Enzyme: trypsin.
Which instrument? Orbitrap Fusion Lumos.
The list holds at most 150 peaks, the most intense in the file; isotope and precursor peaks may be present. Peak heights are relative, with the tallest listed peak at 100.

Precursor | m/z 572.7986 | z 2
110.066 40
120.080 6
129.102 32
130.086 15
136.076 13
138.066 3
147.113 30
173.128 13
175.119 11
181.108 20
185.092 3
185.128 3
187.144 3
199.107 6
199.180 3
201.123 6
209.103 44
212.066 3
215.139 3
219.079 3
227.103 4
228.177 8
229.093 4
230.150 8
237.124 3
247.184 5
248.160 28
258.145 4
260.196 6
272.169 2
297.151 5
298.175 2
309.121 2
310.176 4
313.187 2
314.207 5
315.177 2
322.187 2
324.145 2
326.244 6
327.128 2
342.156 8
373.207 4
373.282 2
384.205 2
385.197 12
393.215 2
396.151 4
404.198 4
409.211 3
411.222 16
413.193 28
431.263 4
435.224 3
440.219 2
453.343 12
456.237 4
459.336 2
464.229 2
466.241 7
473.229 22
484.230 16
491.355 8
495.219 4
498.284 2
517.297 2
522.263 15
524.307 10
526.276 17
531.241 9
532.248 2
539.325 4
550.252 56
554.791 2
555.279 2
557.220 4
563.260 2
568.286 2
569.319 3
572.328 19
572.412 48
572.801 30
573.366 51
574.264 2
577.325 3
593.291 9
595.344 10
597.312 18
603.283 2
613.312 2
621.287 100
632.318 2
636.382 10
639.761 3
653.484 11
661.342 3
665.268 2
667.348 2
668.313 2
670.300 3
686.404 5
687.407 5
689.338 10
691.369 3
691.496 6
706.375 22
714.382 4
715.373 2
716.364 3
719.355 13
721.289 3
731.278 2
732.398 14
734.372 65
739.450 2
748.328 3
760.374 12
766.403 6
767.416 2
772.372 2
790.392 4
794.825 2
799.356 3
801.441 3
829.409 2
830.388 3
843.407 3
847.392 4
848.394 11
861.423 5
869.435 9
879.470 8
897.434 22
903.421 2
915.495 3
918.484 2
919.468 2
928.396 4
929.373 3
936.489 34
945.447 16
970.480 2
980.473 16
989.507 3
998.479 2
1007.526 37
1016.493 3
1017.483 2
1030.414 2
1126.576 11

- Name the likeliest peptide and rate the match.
  * HAGFHALYTK [99%]

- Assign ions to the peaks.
  - 147.113: y1
- 248.160: y2
- 411.222: y3
- 524.307: y4
- 595.344: y5
- 298.175: y5 2+
- 732.398: y6
- 879.470: y7
- 936.489: y8
- 1007.526: y9
- 209.103: b2
- 413.193: b4
- 550.252: b5
- 621.287: b6
- 734.372: b7
- 897.434: b8
- 998.479: b9
- 129.102: y1-H2O
- 130.086: y1-NH3
- 230.150: y2-H2O
- 393.215: y3-H2O
- 715.373: y6-NH3
- 918.484: y8-H2O
- 919.468: y8-NH3
- 603.283: b6-H2O
- 716.364: b7-H2O
- 440.219: b8-H2O 2+
- 980.473: b9-H2O
- 181.108: a2
- 385.197: a4
- 593.291: a6
- 706.375: a7
- 869.435: a8
- 572.801: precursor 2+
- 185.128: internal AL
- 322.187: internal HAL
- 342.156: internal GFH
- 120.080: imm F
- 136.076: imm Y

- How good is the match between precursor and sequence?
  Referenced to the computed m/z of 572.7985, the error is +0.1 ppm.

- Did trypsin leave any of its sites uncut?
  No.